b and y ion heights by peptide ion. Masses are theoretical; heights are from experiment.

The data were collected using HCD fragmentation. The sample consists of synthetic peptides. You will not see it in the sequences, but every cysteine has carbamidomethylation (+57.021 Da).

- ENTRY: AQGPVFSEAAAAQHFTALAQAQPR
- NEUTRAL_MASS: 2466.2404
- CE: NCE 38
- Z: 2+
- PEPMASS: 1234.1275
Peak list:
x = 175.119; intensity = 14.6; annotation = y1
x = 200.103; intensity = 22.2; annotation = b2
x = 257.124; intensity = 23.9; annotation = b3
x = 272.172; intensity = 46.7; annotation = y2
x = 400.230; intensity = 13.6; annotation = y3
x = 453.246; intensity = 4.9; annotation = b5
x = 471.267; intensity = 26.6; annotation = y4
x = 599.326; intensity = 24.7; annotation = y5
x = 600.314; intensity = 11.0; annotation = b6
x = 670.363; intensity = 49.8; annotation = y6
x = 683.331; intensity = 3.9; annotation = b14++
x = 684.363; intensity = 4.3; annotation = y12++
x = 783.447; intensity = 26.3; annotation = y7
x = 816.389; intensity = 4.4; annotation = b8
x = 854.484; intensity = 33.5; annotation = y8
x = 887.426; intensity = 7.6; annotation = b9
x = 934.474; intensity = 4.4; annotation = y18++
x = 934.968; intensity = 3.9; annotation = b19++
x = 955.532; intensity = 58.8; annotation = y9
x = 1008.008; intensity = 6.0; annotation = y19++
x = 1102.600; intensity = 80.6; annotation = y10
x = 1239.659; intensity = 100.0; annotation = y11
x = 1367.718; intensity = 64.7; annotation = y12
x = 1438.755; intensity = 70.9; annotation = y13
x = 1509.792; intensity = 68.1; annotation = y14
x = 1580.829; intensity = 54.4; annotation = y15
x = 1651.866; intensity = 43.8; annotation = y16
x = 1780.909; intensity = 24.9; annotation = y17
x = 1867.941; intensity = 27.7; annotation = y18
x = 1868.929; intensity = 11.0; annotation = b19

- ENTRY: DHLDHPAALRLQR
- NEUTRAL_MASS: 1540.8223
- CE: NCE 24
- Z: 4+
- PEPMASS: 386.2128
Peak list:
x = 175.119; intensity = 2.4; annotation = y1
x = 253.093; intensity = 18.4; annotation = b2
x = 303.178; intensity = 0.7; annotation = y2
x = 308.863; intensity = 100.0; annotation = y8+++
x = 309.635; intensity = 9.0; annotation = b5++
x = 343.227; intensity = 1.0; annotation = y5++
x = 354.549; intensity = 7.7; annotation = y9+++
x = 358.162; intensity = 0.5; annotation = b6++
x = 366.177; intensity = 9.5; annotation = b3
x = 378.746; intensity = 19.8; annotation = y6++
x = 392.891; intensity = 3.8; annotation = y10+++
x = 393.680; intensity = 1.0; annotation = b7++
x = 414.264; intensity = 43.7; annotation = y7++
x = 416.262; intensity = 1.7; annotation = y3
x = 429.199; intensity = 1.0; annotation = b8++
x = 430.586; intensity = 17.7; annotation = y11+++
x = 456.577; intensity = 0.6; annotation = b12+++
x = 462.791; intensity = 81.3; annotation = y8++
x = 476.272; intensity = 1.1; annotation = y12+++
x = 481.204; intensity = 17.7; annotation = b4
x = 485.741; intensity = 0.3; annotation = b9++
x = 531.320; intensity = 3.3; annotation = y9++
x = 588.833; intensity = 2.1; annotation = y10++
x = 618.263; intensity = 11.9; annotation = b5

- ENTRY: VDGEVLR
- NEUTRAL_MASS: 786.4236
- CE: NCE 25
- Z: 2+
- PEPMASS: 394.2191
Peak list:
x = 175.119; intensity = 5.8; annotation = y1
x = 215.103; intensity = 28.9; annotation = b2
x = 272.124; intensity = 3.0; annotation = b3
x = 287.171; intensity = 0.3; annotation = y5++
x = 288.203; intensity = 6.5; annotation = y2
x = 344.685; intensity = 0.4; annotation = y6++
x = 387.271; intensity = 18.5; annotation = y3
x = 401.167; intensity = 2.4; annotation = b4
x = 500.235; intensity = 0.3; annotation = b5
x = 516.314; intensity = 4.6; annotation = y4
x = 573.336; intensity = 100.0; annotation = y5
x = 688.362; intensity = 99.7; annotation = y6

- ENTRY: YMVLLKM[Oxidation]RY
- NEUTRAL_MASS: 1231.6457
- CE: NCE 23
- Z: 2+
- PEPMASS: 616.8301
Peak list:
x = 182.081; intensity = 12.5; annotation = y1
x = 295.111; intensity = 75.2; annotation = b2
x = 338.182; intensity = 5.7; annotation = y2
x = 394.180; intensity = 61.0; annotation = b3
x = 420.244; intensity = 20.1; annotation = y6++
x = 469.778; intensity = 100.0; annotation = y7++
x = 485.218; intensity = 29.2; annotation = y3
x = 507.264; intensity = 30.6; annotation = b4
x = 526.293; intensity = 25.9; annotation = b8++
x = 535.298; intensity = 81.4; annotation = y8++
x = 613.313; intensity = 64.3; annotation = y4
x = 620.348; intensity = 17.9; annotation = b5
x = 726.397; intensity = 67.0; annotation = y5
x = 839.481; intensity = 64.8; annotation = y6
x = 938.549; intensity = 64.0; annotation = y7

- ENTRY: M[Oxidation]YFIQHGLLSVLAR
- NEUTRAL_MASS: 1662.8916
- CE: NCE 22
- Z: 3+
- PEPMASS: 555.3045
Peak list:
x = 175.119; intensity = 1.1; annotation = y1
x = 246.156; intensity = 3.5; annotation = y2
x = 273.174; intensity = 3.4; annotation = y5++
x = 311.106; intensity = 21.6; annotation = b2
x = 329.716; intensity = 6.0; annotation = y6++
x = 359.240; intensity = 12.0; annotation = y3
x = 418.692; intensity = 6.4; annotation = b6++
x = 447.202; intensity = 6.5; annotation = b7++
x = 458.174; intensity = 12.4; annotation = b3
x = 458.309; intensity = 7.8; annotation = y4
x = 483.298; intensity = 9.8; annotation = y9++
x = 503.744; intensity = 19.9; annotation = b8++
x = 545.341; intensity = 34.6; annotation = y5
x = 547.327; intensity = 11.7; annotation = y10++
x = 560.286; intensity = 18.9; annotation = b9++
x = 571.258; intensity = 1.3; annotation = b4
x = 603.870; intensity = 32.3; annotation = y11++
x = 653.337; intensity = 2.3; annotation = b11++
x = 658.425; intensity = 23.3; annotation = y6
x = 677.404; intensity = 100.0; annotation = y12++
x = 758.935; intensity = 24.5; annotation = y13++
x = 771.509; intensity = 4.4; annotation = y7
x = 828.530; intensity = 9.3; annotation = y8
x = 893.397; intensity = 1.0; annotation = b7
x = 965.589; intensity = 2.7; annotation = y9
x = 1006.482; intensity = 6.7; annotation = b8

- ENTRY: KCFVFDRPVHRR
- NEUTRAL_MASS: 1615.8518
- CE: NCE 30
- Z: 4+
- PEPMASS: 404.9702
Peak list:
x = 166.114; intensity = 0.6; annotation = y2++
x = 175.119; intensity = 19.7; annotation = y1
x = 222.138; intensity = 0.4; annotation = y5+++
x = 234.643; intensity = 0.9; annotation = y3++
x = 274.172; intensity = 10.1; annotation = y6+++
x = 284.177; intensity = 0.3; annotation = y4++
x = 289.133; intensity = 1.8; annotation = b2
x = 312.514; intensity = 0.5; annotation = y7+++
x = 331.220; intensity = 0.9; annotation = y2
x = 332.704; intensity = 5.3; annotation = y5++
x = 361.537; intensity = 2.6; annotation = y8+++
x = 394.560; intensity = 6.0; annotation = y9+++
x = 410.754; intensity = 16.3; annotation = y6++
x = 436.201; intensity = 1.4; annotation = b3
x = 443.583; intensity = 29.5; annotation = y10+++
x = 468.268; intensity = 5.2; annotation = y7++
x = 477.237; intensity = 0.9; annotation = b7++
x = 481.587; intensity = 3.3; annotation = b11+++
x = 496.926; intensity = 100.0; annotation = y11+++
x = 535.270; intensity = 1.4; annotation = b4
x = 541.802; intensity = 22.3; annotation = y8++
x = 575.297; intensity = 1.0; annotation = b9++
x = 591.336; intensity = 27.7; annotation = y9++
x = 643.827; intensity = 0.8; annotation = b10++
x = 664.400; intensity = 1.3; annotation = y5
x = 664.870; intensity = 5.8; annotation = y10++
x = 797.365; intensity = 0.8; annotation = b6